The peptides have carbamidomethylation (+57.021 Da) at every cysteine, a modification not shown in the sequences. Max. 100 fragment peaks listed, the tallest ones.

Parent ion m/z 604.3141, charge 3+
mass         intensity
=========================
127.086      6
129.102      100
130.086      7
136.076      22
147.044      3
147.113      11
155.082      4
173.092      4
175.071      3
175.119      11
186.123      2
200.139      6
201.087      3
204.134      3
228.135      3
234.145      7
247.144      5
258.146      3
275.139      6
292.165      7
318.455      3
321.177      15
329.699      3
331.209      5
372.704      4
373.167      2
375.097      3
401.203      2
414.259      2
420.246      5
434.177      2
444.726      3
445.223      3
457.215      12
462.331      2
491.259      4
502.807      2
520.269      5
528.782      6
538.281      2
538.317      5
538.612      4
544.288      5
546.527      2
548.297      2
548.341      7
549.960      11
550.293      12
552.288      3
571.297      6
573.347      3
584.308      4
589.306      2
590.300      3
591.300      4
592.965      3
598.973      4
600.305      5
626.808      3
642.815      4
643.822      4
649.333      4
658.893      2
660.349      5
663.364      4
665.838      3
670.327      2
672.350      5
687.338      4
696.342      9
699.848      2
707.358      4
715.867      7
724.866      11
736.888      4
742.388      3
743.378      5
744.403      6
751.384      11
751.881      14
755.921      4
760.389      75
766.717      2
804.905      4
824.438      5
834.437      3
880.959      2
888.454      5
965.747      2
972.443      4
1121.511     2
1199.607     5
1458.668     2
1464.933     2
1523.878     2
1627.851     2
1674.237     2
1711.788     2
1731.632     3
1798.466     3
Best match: YKAEDEKQRDKVSSK
Posterior probability: 99%
Mods: none
Precursor mass error: -0.9 ppm
Share of listed intensity explained: 55%
Bond coverage: 11 of 14
Measured neutral mass: 1809.920 Da
Stretches of unproven order: D5-E6, K7-R9
Annotated peaks: y1-H2O at 129.10, y13++ at 760.39, immonium Y at 136.08, y3 at 321.18, y13-NH3++ at 751.88, y14+++ isotope at 550.29, y13-H2O++ at 751.38, y1 at 147.11, y14+++ at 549.96, y12++ at 724.87, y12-H2O++ at 715.87, b2 at 292.17, y2 at 234.15, y1-NH3 at 130.09, y5 at 548.34, b2-NH3 at 275.14, y4 at 420.25, y14++ at 824.44, y9++ at 538.32, y11++ at 660.35, b11-H2O++ at 687.34, y6 at 663.36

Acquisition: The sample material stems from Homo sapiens. Recorded for this sample: clinical group: histologically normal; time: fetal; material: ovary; extract: basic reversed-phase peptide fractionation; method: basic reversed-phase fractionation, LTQ Orbitrap Elite; fraction: 02. The proteins were cleaved with trypsin. Method used for fragmentation: HCD.